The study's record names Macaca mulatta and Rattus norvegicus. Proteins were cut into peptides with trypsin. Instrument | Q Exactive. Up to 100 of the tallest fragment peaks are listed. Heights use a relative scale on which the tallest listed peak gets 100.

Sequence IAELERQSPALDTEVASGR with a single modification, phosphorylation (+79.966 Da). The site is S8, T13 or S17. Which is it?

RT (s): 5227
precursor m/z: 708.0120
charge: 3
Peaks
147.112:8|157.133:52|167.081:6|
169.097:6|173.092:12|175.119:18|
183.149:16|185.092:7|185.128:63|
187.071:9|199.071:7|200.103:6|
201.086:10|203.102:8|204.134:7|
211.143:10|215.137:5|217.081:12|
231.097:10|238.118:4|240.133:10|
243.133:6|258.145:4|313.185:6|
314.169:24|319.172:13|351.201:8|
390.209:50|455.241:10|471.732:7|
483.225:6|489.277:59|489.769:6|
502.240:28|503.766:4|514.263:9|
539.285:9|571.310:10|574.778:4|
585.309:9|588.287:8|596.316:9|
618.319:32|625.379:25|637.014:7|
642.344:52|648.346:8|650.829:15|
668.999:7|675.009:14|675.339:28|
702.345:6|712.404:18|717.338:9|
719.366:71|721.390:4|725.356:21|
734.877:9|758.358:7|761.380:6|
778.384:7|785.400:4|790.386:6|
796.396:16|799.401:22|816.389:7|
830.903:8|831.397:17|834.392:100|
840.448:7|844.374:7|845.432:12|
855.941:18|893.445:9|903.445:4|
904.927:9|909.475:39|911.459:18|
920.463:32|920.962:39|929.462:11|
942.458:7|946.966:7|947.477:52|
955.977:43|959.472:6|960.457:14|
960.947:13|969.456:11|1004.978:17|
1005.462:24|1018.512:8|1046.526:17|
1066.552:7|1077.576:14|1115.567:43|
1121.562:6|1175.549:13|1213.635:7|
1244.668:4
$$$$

Agreement with y7 at 719.366, y8 at 834.392 and y9 at 947.477 is found for S8 but not for T13. ion(s): y5 at 489.277, y7 at 719.366 and y8 at 834.392 | fits: S8 | does not fit: S17. It sits on S8: IAELERQS(ph)PALDTEVASGR.

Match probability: 99%
Ions assigned: y8 at 834.39 | y7 at 719.37 | b2 at 185.13 | y5 at 489.28 | y9 at 947.48 | a2 at 157.13 | y4 at 390.21 | y18-98^2+ at 955.98 | y11 at 1115.57 | y17-98^2+ iso1 at 920.96 | b8-98 at 909.48 | y6 at 618.32 | y17-98^2+ at 920.46 | b3 at 314.17 | y15-98^2+ at 799.40 | y1 at 175.12 | b6 at 712.40 | y16-98^2+ at 855.94 | y18^2+ at 1004.98 | b10-98 at 1077.58 | y3 at 319.17 | b10 at 1175.55 | y17-17^2+ at 960.95 | int DT at 217.08 | int AE-28 at 173.09 | y17^2+ at 969.46 | y9-18 at 929.46 | int TE at 231.10 | int AE at 201.09 | b8-98^2+ at 455.24 | int VAS-18 at 240.13 | b10-98^2+ at 539.29 | y14-98^2+ at 734.88 | y16^2+ at 904.93 | int TE-28 at 203.10 | y10 at 1018.51 | b7 at 840.45 | y8-18 at 816.39 | int DT-18 at 199.07 | int EL at 243.13 | int PA at 169.10 | int EL-28 at 215.14 | int VAS at 258.15 | b9-98^2+ at 503.77